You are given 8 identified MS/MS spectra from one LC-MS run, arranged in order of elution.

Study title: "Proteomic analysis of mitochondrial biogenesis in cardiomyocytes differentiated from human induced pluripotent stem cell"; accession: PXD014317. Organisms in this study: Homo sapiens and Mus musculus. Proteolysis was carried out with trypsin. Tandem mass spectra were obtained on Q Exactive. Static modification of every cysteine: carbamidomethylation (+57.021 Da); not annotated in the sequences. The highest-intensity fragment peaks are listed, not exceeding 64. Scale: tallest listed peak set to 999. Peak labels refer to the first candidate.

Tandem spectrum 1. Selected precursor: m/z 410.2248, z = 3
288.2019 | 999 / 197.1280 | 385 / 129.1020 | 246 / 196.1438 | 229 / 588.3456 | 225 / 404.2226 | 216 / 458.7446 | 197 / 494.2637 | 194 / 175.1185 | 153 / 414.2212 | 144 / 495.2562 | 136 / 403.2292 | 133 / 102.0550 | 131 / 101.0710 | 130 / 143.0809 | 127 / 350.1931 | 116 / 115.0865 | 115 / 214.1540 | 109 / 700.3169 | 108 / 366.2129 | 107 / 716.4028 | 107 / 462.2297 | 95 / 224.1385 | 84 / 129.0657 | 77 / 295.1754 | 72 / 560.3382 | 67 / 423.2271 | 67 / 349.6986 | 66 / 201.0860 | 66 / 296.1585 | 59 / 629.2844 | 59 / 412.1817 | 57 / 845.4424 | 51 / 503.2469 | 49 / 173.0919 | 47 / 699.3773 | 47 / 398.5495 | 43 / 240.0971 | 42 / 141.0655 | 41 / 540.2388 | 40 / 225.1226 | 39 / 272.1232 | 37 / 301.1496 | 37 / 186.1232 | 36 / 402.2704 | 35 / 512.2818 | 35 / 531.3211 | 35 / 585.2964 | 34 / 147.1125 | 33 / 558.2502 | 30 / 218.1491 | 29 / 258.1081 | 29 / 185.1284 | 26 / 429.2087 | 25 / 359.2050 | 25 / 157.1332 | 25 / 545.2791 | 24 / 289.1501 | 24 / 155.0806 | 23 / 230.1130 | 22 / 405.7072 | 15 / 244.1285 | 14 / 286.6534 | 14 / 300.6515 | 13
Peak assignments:
- 175.1185: y1
- 288.2019: y2
- 403.2292: y3
- 531.3211: y4
- 588.3456: y5
- 716.4028: y6
- 845.4424: y7
- 423.2271: y7(2+)
- 458.7446: y8(2+)
- 494.2637: y9(2+)
- 699.3773: y6-17
- 349.6986: y6-18(2+)
- 350.1931: y6-17(2+)
- 414.2212: y7-18(2+)
- 224.1385: b2-18
- 225.1226: b2-17
- 295.1754: b3-18
- 296.1585: b3-17
- 366.2129: b4-18
- 495.2562: b5-18
- 462.2297: b9-18(2+)
- 101.0710: a1
- 214.1540: a2
- 404.2226: prec-18(3+)
- 115.0865: int(AA-28)
- 143.0809: int(AA)
- 157.1332: int(LA-28)
- 173.0919: int(AE-28)
- 185.1284: int(LA)
- 186.1232: int(GK)
- 201.0860: int(AE)
- 230.1130: int(EQ-28)
- 240.0971: int(EQ-18)
- 244.1285: int(KD)
- 258.1081: int(EQ)
- 272.1232: int(AAE)
- 301.1496: int(GKD)
- 429.2087: int(QGKD)
- 102.0550: Imm-E
Match: QLAAEQGKDIR
How sure: secure, 99%
Other possibilities: none

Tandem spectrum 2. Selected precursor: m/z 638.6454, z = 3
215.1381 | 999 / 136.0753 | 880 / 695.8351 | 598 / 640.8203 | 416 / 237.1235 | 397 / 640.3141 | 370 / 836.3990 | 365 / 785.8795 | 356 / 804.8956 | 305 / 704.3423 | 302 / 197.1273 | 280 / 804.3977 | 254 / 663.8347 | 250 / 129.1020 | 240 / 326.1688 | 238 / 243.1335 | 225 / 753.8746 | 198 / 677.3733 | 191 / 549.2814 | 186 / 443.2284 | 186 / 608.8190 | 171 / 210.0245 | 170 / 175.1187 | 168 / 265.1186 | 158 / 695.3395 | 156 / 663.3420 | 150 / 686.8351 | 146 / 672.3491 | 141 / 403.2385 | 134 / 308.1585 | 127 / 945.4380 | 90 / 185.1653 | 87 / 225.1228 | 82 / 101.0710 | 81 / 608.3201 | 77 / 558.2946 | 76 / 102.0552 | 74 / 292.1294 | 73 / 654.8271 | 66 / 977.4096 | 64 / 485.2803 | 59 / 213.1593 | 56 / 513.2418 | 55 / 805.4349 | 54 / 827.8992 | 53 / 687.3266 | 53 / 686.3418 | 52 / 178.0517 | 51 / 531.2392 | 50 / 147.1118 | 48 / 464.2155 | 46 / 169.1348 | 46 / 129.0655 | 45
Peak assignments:
- 175.1187: y1
- 549.2814: y4
- 677.3733: y5
- 403.2385: y6(2+)
- 640.3141: y10(2+)
- 704.3423: y11(2+)
- 785.8795: y12(2+)
- 836.3990: y13(2+)
- 243.1335: b2
- 485.2803: y4-64
- 608.3201: y10-64(2+)
- 672.3491: y11-64(2+)
- 695.3395: y11-18(2+)
- 695.8351: y11-17(2+)
- 753.8746: y12-64(2+)
- 804.3977: y13-64(2+)
- 827.8992: y13-17(2+)
- 225.1228: b2-18
- 326.1688: b3-18
- 977.4096: b8-17
- 102.0552: a1
- 215.1381: a2
- 237.1235: int(TY-28)
- 265.1186: int(TY)
- 292.1294: int(YQ)
- 101.0710: Imm-Q
- 136.0753: Imm-Y
- 640.8203: y10(2+) M+1
- 804.8956: y13-64(2+) M+1
Match: ELTYQTEEDKKNLM(ox)R
How sure: secure, 99%
Other possibilities: none

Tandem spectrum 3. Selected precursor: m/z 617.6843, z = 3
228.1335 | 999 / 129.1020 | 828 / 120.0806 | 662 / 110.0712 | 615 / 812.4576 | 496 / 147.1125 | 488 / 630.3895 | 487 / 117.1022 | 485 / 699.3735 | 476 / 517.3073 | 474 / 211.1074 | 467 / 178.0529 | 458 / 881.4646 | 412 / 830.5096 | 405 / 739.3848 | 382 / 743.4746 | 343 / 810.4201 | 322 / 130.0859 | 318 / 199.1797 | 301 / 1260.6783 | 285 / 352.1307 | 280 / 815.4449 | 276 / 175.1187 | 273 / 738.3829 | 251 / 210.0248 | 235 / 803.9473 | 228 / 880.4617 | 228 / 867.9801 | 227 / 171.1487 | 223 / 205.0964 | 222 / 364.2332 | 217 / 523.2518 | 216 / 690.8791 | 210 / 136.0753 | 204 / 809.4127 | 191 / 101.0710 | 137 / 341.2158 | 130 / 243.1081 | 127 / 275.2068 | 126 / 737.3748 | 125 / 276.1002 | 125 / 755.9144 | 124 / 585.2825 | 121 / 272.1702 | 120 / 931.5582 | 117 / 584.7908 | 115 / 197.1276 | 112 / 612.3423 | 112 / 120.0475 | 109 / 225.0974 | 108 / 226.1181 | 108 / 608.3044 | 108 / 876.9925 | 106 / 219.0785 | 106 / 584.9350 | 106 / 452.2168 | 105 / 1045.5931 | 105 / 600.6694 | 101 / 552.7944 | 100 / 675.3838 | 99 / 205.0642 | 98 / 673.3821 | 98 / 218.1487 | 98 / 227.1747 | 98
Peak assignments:
- 147.1125: y1
- 275.2068: y2
- 517.3073: y4
- 630.3895: y5
- 743.4746: y6
- 830.5096: y7
- 931.5582: y8
- 1045.5931: y9
- 1260.6783: y11
- 699.3735: y12(2+)
- 755.9144: y13(2+)
- 812.4576: y14(2+)
- 228.1335: b2
- 341.2158: b3
- 129.1020: y1-18
- 130.0859: y1-17
- 803.9473: y14-17(2+)
- 867.9801: y15-17(2+)
- 211.1074: b2-17
- 199.1797: int(LL-28)
- 225.0974: int(HS)
- 227.1747: int(LL)
- 243.1081: int(QN)
- 364.2332: int(LLH)
- 101.0710: Imm-Q
- 110.0712: Imm-H
Match: VQLLHSQNTSLINQKK
How sure: secure, 99%
Other possibilities: none

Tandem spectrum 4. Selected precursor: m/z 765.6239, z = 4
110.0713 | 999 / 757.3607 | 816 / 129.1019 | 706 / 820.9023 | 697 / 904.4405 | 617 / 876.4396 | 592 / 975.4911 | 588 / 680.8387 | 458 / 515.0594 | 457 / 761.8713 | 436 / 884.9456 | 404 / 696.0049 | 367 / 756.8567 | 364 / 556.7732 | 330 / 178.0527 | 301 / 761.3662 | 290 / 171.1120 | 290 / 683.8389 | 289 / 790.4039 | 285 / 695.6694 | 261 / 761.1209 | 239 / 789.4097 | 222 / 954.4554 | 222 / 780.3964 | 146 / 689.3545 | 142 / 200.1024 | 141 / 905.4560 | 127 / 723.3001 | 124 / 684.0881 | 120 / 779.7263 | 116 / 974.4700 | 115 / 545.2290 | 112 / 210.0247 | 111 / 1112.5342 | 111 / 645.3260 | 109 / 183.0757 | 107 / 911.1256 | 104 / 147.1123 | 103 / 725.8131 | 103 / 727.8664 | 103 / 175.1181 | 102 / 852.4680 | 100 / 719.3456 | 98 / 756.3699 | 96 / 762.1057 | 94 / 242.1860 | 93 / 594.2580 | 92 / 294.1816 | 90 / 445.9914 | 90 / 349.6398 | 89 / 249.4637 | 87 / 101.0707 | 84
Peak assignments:
- 175.1181: y1
- 689.3545: y7
- 790.4039: y8
- 904.4405: y9
- 975.4911: y10
- 1112.5342: y11
- 556.7732: y11(2+)
- 727.8664: y15(2+)
- 820.9023: y17(2+)
- 884.9456: y18(2+)
- 779.7263: y24(3+)
- 911.1256: y27(3+)
- 200.1024: b2
- 594.2580: b5
- 723.3001: b6
- 974.4700: b19(2+)
- 695.6694: b20(3+)
- 719.3456: b21(3+)
- 757.3607: b22(3+)
- 876.4396: y18-17(2+)
- 183.0757: b2-17
- 545.2290: b10-18(2+)
- 761.1209: prec-18(4+)
- 761.3662: prec-17(4+)
- 242.1860: int(LK)
- 101.0707: Imm-Q
- 110.0713: Imm-H
- 696.0049: b20(3+) M+1
Match: AQEHQEPAESALKGETGALHANTSGSPSVR
How sure: probable, 90%
Other possibilities: none

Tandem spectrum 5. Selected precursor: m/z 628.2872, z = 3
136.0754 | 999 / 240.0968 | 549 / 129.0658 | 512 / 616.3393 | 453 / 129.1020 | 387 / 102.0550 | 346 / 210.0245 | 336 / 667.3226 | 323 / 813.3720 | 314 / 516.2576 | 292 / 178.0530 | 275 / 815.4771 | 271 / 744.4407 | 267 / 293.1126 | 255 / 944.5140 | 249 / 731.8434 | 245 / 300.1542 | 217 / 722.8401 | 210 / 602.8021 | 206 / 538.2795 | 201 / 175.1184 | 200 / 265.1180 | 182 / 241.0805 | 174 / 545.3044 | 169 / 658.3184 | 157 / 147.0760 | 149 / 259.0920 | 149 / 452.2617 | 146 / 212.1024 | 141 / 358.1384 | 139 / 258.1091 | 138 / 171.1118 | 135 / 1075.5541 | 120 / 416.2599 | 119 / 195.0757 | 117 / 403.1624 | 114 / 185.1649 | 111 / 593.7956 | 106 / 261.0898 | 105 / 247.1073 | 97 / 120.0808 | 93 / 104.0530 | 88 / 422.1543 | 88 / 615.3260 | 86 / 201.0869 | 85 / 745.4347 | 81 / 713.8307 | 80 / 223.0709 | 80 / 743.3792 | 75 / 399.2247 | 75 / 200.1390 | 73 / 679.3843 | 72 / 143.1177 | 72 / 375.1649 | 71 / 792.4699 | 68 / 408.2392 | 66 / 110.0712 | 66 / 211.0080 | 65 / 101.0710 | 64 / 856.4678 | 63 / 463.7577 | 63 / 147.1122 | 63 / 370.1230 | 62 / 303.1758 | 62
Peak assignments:
- 175.1184: y1
- 303.1758: y2
- 416.2599: y3
- 545.3044: y4
- 616.3393: y5
- 744.4407: y6
- 815.4771: y7
- 408.2392: y7(2+)
- 944.5140: y8
- 1075.5541: y9
- 538.2795: y9(2+)
- 602.8021: y10(2+)
- 667.3226: y11(2+)
- 731.8434: y12(2+)
- 813.3720: y13(2+)
- 258.1091: b2
- 463.7577: y8-18(2+)
- 593.7956: y10-18(2+)
- 658.3184: y11-18(2+)
- 722.8401: y12-18(2+)
- 240.0968: b2-18
- 241.0805: b2-17
- 403.1624: b3-18
- 102.0550: a1
- 200.1390: int(AK)
- 201.0869: int(EA)
- 259.0920: int(EE)
- 261.0898: int(EM)
- 265.1180: int(YE-28)
- 293.1126: int(YE)
- 422.1543: int(YEE)
- 101.0710: Imm-Q
- 104.0530: Imm-M
- 136.0754: Imm-Y
Match: EQYEEEMEAKAELQR
How sure: secure, 99%
Other possibilities: none
Apparently also in the isolation window: VAEVLQVPPM(ox)R [z=2] - b2 171.1118, b3 300.1542, b4 399.2247, y4 516.2576, y5 615.3260, y7 856.4678

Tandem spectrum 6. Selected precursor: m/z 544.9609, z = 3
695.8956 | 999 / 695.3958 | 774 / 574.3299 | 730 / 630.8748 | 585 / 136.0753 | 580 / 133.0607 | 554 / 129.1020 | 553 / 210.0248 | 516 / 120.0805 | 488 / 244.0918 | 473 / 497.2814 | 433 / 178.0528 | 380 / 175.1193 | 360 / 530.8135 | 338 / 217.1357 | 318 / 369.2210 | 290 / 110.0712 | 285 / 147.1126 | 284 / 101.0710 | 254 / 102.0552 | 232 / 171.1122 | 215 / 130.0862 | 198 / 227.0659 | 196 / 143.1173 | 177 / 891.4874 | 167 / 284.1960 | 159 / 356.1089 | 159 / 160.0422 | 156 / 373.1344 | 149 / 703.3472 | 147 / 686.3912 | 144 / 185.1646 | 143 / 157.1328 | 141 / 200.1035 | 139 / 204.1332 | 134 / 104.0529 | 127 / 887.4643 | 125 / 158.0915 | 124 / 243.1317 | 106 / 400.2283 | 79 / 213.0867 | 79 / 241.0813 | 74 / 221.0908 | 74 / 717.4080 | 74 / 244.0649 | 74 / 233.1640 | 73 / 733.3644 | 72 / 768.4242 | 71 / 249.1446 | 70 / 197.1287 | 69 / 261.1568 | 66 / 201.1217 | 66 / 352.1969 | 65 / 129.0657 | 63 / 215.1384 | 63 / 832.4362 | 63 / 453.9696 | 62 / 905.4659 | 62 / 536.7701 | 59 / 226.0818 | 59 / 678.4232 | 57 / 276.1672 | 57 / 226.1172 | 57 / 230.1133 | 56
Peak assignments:
- 175.1193: y1
- 369.2210: y3
- 678.4232: y6
- 530.8135: y9(2+)
- 574.3299: y10(2+)
- 630.8748: y11(2+)
- 695.3958: y12(2+)
- 244.0918: b2
- 373.1344: b3
- 158.0915: y1-17
- 352.1969: y3-17
- 686.3912: y12-18(2+)
- 226.0818: b2-18
- 227.0659: b2-17
- 356.1089: b3-17
- 101.0710: Imm-Q
- 102.0552: Imm-E
- 695.8956: y12(2+) M+1
Match: DQELSPREPVLPPR
How sure: secure, 99%
Other possibilities: none

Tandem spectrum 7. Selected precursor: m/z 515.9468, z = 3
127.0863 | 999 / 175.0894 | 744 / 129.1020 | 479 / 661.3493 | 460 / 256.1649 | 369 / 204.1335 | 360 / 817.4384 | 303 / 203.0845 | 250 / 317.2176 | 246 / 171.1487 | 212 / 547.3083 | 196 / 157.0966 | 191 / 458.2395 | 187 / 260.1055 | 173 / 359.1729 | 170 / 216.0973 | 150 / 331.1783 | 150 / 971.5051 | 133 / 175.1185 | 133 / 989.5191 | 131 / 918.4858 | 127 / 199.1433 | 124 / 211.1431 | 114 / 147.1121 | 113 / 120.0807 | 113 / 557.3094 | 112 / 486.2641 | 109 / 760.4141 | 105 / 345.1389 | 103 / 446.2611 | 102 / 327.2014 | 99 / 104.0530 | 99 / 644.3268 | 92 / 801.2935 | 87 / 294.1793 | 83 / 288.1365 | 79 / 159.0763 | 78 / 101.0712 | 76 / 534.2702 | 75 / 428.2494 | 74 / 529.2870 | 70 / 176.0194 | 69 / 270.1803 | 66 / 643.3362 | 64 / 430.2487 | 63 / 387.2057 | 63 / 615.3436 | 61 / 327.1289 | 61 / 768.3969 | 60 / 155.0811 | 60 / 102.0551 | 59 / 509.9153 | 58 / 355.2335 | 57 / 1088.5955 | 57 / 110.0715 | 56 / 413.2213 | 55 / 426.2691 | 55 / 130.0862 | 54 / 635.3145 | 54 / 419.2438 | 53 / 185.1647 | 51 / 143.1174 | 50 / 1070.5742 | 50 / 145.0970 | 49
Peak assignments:
- 147.1121: y1
- 204.1335: y2
- 317.2176: y3
- 446.2611: y4
- 547.3083: y5
- 661.3493: y6
- 331.1783: y6(2+)
- 760.4141: y7
- 817.4384: y8
- 918.4858: y9
- 989.5191: y10
- 1088.5955: y11
- 203.0845: b2
- 260.1055: b3
- 359.1729: b4
- 458.2395: b5
- 557.3094: b6
- 129.1020: y1-18
- 130.0862: y1-17
- 428.2494: y4-18
- 643.3362: y6-18
- 644.3268: y6-17
- 971.5051: y10-18
- 486.2641: y10-18(2+)
- 1070.5742: y11-18
- 768.3969: b9-18
- 175.0894: a2
- 430.2487: a5
- 157.0966: int(GV)
- 159.0763: int(TG)
- 171.1487: int(VV-28)
- 199.1433: int(VV)
- 216.0973: int(NT)
- 256.1649: int(GVV)
- 270.1803: int(VVA)
- 288.1365: int(MGV)
- 327.1289: int(NTE-18)
- 345.1389: int(NTE)
- 355.2335: int(GVVV)
- 387.2057: int(MGVV)
- 102.0551: Imm-E
- 104.0530: Imm-M
Match: AMGVVVATGVNTEIGK
How sure: secure, 99%
Other possibilities: none

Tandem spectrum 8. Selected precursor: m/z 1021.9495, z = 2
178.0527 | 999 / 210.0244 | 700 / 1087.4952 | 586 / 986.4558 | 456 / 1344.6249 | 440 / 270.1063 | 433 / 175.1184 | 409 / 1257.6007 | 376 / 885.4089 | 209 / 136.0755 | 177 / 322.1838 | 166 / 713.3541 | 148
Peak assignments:
- 175.1184: y1
- 322.1838: y2
- 713.3541: y5
- 885.4089: y7
- 986.4558: y8
- 1087.4952: y9
- 1257.6007: y11
- 1344.6249: y12
- 270.1063: b3-18
- 136.0755: Imm-Y
Match: GTEYTM(ox)SGLTTGDEYVFR
How sure: probable, 90%
Other possibilities: none